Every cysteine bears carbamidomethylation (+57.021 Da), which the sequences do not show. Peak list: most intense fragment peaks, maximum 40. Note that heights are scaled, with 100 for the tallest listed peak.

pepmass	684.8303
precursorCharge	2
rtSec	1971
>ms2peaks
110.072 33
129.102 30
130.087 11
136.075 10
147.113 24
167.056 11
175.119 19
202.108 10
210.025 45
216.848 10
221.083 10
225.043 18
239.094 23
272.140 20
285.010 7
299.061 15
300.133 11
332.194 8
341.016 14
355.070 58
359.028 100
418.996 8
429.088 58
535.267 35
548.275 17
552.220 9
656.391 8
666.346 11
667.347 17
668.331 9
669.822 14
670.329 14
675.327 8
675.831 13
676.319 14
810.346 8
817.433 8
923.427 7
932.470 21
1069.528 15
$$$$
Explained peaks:
147.11 y1
332.19 y3
817.43 y7
932.47 y8
1069.53 y9
535.27 y9++
300.13 b2
552.22 b4
129.10 y1-H2O
130.09 y1-NH3
272.14 a2
675.83 parent-H2O++
676.32 parent-NH3++
110.07 H immonium
Top candidate: [Delta:H(2)C(2)]-SWHDIEKDNAK, toss-up, 40%
Neutral mass: 1367.646 Da

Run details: The sample analysed here came from Mus musculus. Experimental condition: strain: C57BL/6; material: jejunum enterocytes. Proteolytic enzyme: trypsin. Fragmentation was done with HCD.